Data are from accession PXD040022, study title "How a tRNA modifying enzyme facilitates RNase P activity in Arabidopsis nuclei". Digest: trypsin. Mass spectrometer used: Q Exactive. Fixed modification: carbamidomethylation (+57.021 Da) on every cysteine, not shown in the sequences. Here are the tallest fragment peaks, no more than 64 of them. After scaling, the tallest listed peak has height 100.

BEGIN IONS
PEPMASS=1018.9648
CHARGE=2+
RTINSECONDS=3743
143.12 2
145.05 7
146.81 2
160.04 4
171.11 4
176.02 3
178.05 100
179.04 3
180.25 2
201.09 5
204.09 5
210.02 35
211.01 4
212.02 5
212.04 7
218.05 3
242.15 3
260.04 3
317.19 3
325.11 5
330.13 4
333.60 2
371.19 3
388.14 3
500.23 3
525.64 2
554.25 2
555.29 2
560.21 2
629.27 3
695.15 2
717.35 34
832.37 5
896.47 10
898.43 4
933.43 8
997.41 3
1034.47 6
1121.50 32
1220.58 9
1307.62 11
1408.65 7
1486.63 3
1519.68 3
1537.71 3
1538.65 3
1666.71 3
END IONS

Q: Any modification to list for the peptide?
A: No reportable modification.

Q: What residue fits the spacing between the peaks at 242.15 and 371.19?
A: Gap: 129.04 | Match: glutamate (E) | Residue mass: 129.04

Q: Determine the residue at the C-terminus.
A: Residue: arginine (R).

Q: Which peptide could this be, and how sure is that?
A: {"AVAEEETSVSTTDPSSEAAR": "high"}

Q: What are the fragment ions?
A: 717.35 -> y7; 1121.50 -> y11; 1307.62 -> y13; 1220.58 -> y12; 933.43 -> y9; 1408.65 -> y14; 1034.47 -> y10; 832.37 -> y8; 330.13 -> int AEE; 171.11 -> b2; 1537.71 -> y15; 1519.68 -> y15-H2O; 242.15 -> b3; 629.27 -> b6; 317.19 -> y3; 500.23 -> b5; 1486.63 -> b15-H2O; 371.19 -> b4; 143.12 -> a2